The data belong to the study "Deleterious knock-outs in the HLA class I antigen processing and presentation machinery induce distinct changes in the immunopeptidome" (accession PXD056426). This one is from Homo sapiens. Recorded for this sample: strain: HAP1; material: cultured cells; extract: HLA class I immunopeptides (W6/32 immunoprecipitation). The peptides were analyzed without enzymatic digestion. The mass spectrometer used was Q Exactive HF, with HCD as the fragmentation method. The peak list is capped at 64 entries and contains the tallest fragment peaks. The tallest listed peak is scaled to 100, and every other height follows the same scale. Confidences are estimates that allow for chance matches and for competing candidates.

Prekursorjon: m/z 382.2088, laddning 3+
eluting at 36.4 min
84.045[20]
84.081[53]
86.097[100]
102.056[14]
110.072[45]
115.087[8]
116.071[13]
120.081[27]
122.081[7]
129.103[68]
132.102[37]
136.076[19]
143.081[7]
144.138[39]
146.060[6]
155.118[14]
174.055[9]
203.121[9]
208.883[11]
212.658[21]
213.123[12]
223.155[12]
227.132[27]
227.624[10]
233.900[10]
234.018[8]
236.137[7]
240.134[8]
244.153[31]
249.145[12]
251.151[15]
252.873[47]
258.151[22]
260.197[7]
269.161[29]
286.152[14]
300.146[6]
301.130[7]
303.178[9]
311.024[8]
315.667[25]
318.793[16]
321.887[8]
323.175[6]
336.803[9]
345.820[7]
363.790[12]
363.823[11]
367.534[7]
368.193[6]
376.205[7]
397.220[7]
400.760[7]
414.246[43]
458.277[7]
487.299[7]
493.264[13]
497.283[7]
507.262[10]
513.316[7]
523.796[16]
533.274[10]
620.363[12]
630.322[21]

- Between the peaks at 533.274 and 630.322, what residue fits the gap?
  The spacing comes out at 97.048. That corresponds to proline (P), residue mass 97.053.

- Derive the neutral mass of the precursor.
  1143.605 Da, calculated as (m/z − 1.00728) × 3.

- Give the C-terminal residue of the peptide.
  The residue is leucine or isoleucine (L/I).

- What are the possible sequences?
  REKTPTYHL
Confidence: very high, 99%
Competing matches: none

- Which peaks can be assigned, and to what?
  {"132.10": "y1 +L", "269.16": "y2 +H", "533.27": "y4 +TY", "630.32": "y5 +P", "315.67": "y5²⁺", "286.15": "b2 +RE", "414.25": "b3 +K", "258.15": "b4²⁺ +T", "507.26": "b8²⁺", "251.15": "y2-H2O", "397.22": "b3-NH3", "497.28": "b4-H2O", "249.15": "b4-H2O²⁺", "376.21": "precursor-H2O³⁺", "84.05": "imm(E-H2O)", "84.08": "imm(K-NH3)", "86.10": "imm(L/I)", "102.06": "imm(E)", "110.07": "imm(H)", "136.08": "imm(Y)"}